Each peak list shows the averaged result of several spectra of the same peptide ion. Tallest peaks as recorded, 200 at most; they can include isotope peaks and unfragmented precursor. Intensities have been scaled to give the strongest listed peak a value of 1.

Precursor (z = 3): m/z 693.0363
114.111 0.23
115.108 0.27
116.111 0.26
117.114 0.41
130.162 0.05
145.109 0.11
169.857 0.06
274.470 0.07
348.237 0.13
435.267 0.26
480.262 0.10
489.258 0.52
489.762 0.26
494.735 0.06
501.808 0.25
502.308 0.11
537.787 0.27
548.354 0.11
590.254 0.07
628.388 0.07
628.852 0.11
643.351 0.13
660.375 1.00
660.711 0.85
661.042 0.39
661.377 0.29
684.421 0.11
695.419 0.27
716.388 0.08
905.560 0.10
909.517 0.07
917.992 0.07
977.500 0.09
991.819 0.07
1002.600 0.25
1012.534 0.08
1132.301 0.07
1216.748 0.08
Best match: [iTRAQ4plex]-ESTSSK[iTRAQ4plex]S[Phospho]PPIFLSGK[iTRAQ4plex] 50% / [iTRAQ4plex]-ES[Phospho]TSSK[iTRAQ4plex]SPPIFLSGK[iTRAQ4plex] 15% / [iTRAQ4plex]-ESTS[Phospho]SK[iTRAQ4plex]SPPIFLSGK[iTRAQ4plex] 10% / [iTRAQ4plex]-ESTSS[Phospho]K[iTRAQ4plex]SPPIFLSGK[iTRAQ4plex] 10% / something else 15%
Annotation for the first candidate: 660.375 prec-H3PO4+++, 660.711 prec-H3PO4+++ M+1, 489.258 b7-H3PO4++, 117.114 reporter ion, 661.042 prec-H3PO4+++ M+2, 661.377 prec-H3PO4+++ M+3, 695.419 y5, 537.787 b8-H3PO4++, 115.108 reporter ion, 116.111 reporter ion, 489.762 b7-H3PO4++ M+1, 435.267 y3, 501.808 y8++, 1002.600 y8, 114.111 reporter ion, 348.237 y2, 502.308 y8++ M+1, 548.354 y4, 145.109 whole tag, 905.560 y7, 977.500 b7-H3PO4, 716.388 b11-H3PO4++

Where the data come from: The analysed material came from Mus musculus. Fragment ions were generated by HCD.